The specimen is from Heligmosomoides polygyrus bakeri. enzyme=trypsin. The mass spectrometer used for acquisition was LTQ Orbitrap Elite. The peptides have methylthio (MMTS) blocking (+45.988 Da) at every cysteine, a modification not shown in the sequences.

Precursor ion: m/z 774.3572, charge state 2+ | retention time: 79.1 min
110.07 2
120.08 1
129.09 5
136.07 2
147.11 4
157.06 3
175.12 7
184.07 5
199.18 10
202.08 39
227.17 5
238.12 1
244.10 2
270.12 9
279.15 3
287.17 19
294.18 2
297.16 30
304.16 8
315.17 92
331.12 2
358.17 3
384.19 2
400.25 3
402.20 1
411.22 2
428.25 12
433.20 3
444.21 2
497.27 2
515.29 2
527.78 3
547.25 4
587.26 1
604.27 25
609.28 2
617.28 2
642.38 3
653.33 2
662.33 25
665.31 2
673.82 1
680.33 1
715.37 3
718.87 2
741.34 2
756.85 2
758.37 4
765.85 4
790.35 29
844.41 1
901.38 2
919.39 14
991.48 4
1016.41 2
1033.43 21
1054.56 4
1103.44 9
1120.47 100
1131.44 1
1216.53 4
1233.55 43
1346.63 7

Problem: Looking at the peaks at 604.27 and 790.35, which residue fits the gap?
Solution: The separation is 186.08, consistent with tryptophan (W) at residue mass 186.08.

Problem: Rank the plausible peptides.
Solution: {"NSLISNEWGNEER": 0.99}

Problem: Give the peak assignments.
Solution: y1 175.12, b2-H2O 184.07, internal-LI-CO 199.18, b2 202.08, internal-LI 227.17, a3 287.17, b3-H2O 297.16, y2 304.16, b3 315.17, internal-SNE 331.12, b4-NH3 411.22, b4 428.25, y3 433.20, internal-ISNE 444.21, b5-H2O 497.27, b5 515.29, y4 547.25, y5 604.27, y10++ 617.28, y11-NH3++ 665.31, y11++ 673.82, b7-NH3 741.34, b7 758.37, precursor-NH3++ 765.85, y6 790.35, y7-H2O 901.38, y7 919.39, y8-NH3 1016.41, y8 1033.43, y9-NH3 1103.44, y9 1120.47, y10-NH3 1216.53, y10 1233.55, y11 1346.63